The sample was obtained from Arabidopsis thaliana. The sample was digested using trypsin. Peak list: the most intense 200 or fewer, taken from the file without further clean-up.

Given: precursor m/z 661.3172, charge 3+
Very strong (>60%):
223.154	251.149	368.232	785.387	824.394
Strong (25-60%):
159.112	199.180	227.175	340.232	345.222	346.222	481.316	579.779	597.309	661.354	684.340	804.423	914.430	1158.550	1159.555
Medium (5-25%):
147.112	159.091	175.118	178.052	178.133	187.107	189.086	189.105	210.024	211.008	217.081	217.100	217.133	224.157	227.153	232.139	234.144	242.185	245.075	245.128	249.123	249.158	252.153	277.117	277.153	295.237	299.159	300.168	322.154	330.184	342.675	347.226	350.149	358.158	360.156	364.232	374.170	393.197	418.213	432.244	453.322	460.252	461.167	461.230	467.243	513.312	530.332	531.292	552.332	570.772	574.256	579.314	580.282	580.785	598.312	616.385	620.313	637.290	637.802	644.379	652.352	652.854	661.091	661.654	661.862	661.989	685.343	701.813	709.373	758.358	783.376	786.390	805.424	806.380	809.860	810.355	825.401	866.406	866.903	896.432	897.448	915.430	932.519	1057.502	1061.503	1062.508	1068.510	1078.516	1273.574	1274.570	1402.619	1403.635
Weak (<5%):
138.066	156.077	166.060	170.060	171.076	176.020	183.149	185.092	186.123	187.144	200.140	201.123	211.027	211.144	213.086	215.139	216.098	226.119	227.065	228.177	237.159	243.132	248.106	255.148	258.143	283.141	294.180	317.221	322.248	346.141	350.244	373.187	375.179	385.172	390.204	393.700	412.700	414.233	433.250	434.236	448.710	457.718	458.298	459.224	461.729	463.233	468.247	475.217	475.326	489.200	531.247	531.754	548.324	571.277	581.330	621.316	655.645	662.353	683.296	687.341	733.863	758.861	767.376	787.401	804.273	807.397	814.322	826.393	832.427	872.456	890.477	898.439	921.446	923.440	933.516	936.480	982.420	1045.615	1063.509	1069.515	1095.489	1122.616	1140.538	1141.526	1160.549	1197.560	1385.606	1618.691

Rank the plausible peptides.
HLICIEDPFETSHDLGR
Confidence: 0.99

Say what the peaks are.
m/z 171.076: internal TS-H2O
m/z 175.118: y1
m/z 185.092: internal DP-CO
m/z 189.086: internal TS
m/z 189.105: internal IC-CO
m/z 199.180: internal LI-CO
m/z 213.086: internal DP
m/z 215.139: internal IE-CO
m/z 217.081: internal ED-CO
m/z 217.100: internal IC
m/z 217.133: internal PF-CO
m/z 223.154: a2
m/z 224.157: a2 13C
m/z 227.065: internal ED-H2O
m/z 227.175: internal LI
m/z 228.177: internal LI 13C
m/z 232.139: y2
m/z 243.132: internal IE
m/z 245.075: internal ED
m/z 245.128: internal PF
m/z 249.123: internal FE-CO
m/z 251.149: b2
m/z 252.153: b2 13C
m/z 277.117: internal FE
m/z 299.159: y5++
m/z 330.184: internal LIC
m/z 342.675: y6++
m/z 345.222: y3
m/z 346.141: internal CIE
m/z 358.158: internal IED
m/z 360.156: internal DPF
m/z 364.232: b3
m/z 374.170: internal PFE
m/z 393.197: y7++
m/z 393.700: y7++ 13C
m/z 412.700: b7++
m/z 448.710: y8-H2O++
m/z 457.718: y8++
m/z 459.224: internal ICIE
m/z 460.252: y4
m/z 461.167: internal CIED
m/z 461.230: b8++
m/z 461.729: b8++ 13C
m/z 467.243: b4
m/z 468.247: b4 13C
m/z 475.217: internal PFET
m/z 489.200: internal EDPF
m/z 531.247: y9++
m/z 570.772: y10-H2O++
m/z 571.277: y10-H2O++ 13C
m/z 579.779: y10++
m/z 580.282: y10++ 13C
m/z 580.785: y10++ 13C2
m/z 597.309: y5
m/z 598.312: y5 13C
m/z 637.290: y11++
m/z 655.645: precursor-NH3+++
m/z 684.340: y6
m/z 685.343: y6 13C
m/z 701.813: y12++
m/z 709.373: b6
m/z 758.358: y13++
m/z 758.861: y13++ 13C
m/z 767.376: y7-H2O
m/z 785.387: y7
m/z 786.390: y7 13C
m/z 806.380: b7-H2O
m/z 809.860: y14++
m/z 810.355: y14++ 13C
m/z 824.394: b7
m/z 825.401: b7 13C
m/z 866.406: y15++
m/z 866.903: y15++ 13C
m/z 896.432: y8-H2O
m/z 914.430: y8
m/z 915.430: y8 13C
m/z 921.446: b8
m/z 1061.503: y9
m/z 1062.508: y9 13C
m/z 1063.509: y9 13C2
m/z 1068.510: b9
m/z 1069.515: b9 13C
m/z 1140.538: y10-H2O
m/z 1141.526: y10-NH3
m/z 1158.550: y10
m/z 1159.555: y10 13C
m/z 1160.549: y10 13C2
m/z 1197.560: b10
m/z 1273.574: y11
m/z 1274.570: y11 13C
m/z 1385.606: y12-NH3
m/z 1402.619: y12
m/z 1618.691: y14

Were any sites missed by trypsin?
No site was missed.